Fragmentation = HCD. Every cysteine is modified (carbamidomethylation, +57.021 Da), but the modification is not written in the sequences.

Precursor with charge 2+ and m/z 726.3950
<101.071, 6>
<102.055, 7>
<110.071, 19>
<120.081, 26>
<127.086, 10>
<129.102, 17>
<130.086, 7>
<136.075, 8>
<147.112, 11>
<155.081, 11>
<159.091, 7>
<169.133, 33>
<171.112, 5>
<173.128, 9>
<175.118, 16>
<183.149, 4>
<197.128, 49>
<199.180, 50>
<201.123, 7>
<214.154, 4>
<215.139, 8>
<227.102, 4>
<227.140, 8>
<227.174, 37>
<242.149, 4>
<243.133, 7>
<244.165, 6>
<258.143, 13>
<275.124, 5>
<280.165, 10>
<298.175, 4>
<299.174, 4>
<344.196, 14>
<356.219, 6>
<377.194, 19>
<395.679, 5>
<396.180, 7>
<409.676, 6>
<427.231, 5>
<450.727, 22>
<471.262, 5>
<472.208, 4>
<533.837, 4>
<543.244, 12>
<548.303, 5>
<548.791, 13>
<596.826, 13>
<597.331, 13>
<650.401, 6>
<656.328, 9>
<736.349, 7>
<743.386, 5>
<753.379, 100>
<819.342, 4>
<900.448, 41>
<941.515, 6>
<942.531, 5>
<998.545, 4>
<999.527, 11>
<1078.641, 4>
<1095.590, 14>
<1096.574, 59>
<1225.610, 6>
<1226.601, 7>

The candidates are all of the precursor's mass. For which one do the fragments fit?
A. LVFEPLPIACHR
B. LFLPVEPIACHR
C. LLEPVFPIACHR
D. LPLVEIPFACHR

Candidate C: LLEPVFPIACHR.

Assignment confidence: 0.99
Explained peaks:
753.38  y6
1096.57  y9
199.18  a2
197.13  int. PV
900.45  y7
227.17  b2
169.13  int. PV-CO
120.08  imm F
450.73  y7++
377.19  y6++
110.07  imm H
175.12  y1
344.20  int. PVF
548.79  y9++
543.24  y4
656.33  y5
215.14  int. LE-CO
243.13  int. LE
736.35  y6-NH3
102.06  imm E
356.22  b3
1225.61  y10
472.21  y3
227.10  int. EP